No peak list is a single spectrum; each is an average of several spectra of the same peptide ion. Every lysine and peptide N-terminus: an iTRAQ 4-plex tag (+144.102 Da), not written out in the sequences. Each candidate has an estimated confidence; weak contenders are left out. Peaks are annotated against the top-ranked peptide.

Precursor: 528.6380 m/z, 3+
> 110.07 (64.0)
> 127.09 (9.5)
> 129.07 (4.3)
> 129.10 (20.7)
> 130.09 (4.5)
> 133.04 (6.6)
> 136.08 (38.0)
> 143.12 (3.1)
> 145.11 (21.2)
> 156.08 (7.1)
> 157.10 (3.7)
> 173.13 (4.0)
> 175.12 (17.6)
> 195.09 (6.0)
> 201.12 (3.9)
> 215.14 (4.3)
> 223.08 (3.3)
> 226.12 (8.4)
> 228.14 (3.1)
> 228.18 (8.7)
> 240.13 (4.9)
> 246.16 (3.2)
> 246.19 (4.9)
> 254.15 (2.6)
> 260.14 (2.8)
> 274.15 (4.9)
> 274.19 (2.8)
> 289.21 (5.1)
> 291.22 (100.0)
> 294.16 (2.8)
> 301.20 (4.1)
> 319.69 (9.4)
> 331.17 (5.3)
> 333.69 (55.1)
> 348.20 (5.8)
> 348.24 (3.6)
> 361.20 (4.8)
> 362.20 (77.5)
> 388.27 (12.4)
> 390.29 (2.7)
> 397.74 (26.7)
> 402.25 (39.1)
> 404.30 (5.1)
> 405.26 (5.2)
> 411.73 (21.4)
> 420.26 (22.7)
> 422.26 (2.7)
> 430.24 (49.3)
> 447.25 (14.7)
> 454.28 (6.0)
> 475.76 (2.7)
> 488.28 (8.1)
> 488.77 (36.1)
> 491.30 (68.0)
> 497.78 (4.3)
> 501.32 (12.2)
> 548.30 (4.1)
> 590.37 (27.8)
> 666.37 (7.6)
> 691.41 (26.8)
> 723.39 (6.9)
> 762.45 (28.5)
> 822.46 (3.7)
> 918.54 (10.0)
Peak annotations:
y1 +K	291.22
y2 +E	420.26
y3 +A	491.30
y4 +V	590.37
y5 +T	691.41
y6 +A	762.45
y8 +GV	918.54
b1 +E	274.15
b2 +G	331.17
b3 +V	430.24
b5 +VH	666.37
b5^2+	333.69
b6 +G	723.39
b6^2+	362.20
b7 +V	822.46
b7^2+	411.73
b8^2+ +A	447.25
b9^2+ +T	497.78
y1-NH3	274.19
y7-H2O^2+	422.26
b9-H2O^2+	488.77
a3	402.25
GV-CO internal	129.10
GV internal	157.10
TV-CO internal	173.13
HG internal	195.09
TV internal	201.12
GVA internal	228.14
VHG internal	294.16
imm(H)	110.07
whole tag	145.11
Proposed peptide: EGVVHGVATVAEK
Probability correct: 0.99
Alternatives: n/a
Modifications: only the fixed ones
Formula: C64[13C]6H118N18[15N]2O21
Theoretical neutral mass: 1582.8922 Da
Intensity explained: 75%
Cleavages seen: 11 of 12

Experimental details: Organism(s): Plasmodium falciparum. Precursors were fragmented using HCD.